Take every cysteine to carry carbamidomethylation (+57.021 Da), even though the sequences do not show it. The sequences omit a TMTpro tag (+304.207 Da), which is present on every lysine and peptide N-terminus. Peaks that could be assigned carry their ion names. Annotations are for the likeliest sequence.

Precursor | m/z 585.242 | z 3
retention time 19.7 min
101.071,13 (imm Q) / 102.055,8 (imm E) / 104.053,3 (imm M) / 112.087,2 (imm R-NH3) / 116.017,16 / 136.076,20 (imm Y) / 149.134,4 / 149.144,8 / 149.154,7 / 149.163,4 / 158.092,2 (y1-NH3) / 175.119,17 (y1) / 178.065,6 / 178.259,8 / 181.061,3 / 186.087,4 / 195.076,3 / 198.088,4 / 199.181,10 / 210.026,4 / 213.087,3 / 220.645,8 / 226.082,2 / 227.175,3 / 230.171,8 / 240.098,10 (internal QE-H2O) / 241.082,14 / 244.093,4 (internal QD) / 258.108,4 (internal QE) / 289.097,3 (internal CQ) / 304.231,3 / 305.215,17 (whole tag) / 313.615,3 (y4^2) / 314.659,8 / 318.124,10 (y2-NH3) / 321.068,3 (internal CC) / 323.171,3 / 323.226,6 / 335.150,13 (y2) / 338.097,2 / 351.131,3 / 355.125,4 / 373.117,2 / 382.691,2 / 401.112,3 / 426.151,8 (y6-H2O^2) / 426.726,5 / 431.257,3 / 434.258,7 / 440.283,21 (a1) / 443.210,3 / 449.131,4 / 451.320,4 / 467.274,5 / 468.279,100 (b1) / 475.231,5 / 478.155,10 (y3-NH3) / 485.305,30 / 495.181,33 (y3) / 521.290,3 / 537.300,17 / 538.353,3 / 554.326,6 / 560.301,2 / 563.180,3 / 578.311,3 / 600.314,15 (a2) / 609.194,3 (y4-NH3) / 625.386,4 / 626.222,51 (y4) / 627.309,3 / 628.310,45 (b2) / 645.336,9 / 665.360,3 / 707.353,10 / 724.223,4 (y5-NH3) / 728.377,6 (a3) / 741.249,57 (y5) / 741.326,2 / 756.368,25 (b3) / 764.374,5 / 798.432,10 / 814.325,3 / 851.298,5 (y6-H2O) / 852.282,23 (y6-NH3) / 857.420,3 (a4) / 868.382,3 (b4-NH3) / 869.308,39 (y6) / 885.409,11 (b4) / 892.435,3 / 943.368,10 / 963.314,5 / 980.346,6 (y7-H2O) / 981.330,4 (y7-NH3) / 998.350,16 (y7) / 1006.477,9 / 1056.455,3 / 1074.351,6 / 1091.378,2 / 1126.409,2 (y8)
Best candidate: YCQEQDMCCR (99%)
Modifications: only the fixed ones
Chemical formula: C62[13C]7H109N19[15N]2O24S4
Share of listed intensity explained: 64%
Cleavages seen: 9 of 9
Source protein: Tubulointerstitial nephritis antigen-like (Tinagl1, Q99JR5)
Position in protein: 46-55
Species: Mus musculus

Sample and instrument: This one is from Mus musculus. Sample conditions: material: heart. The protease used was trypsin. Run on Orbitrap Fusion Lumos, fragmented with HCD.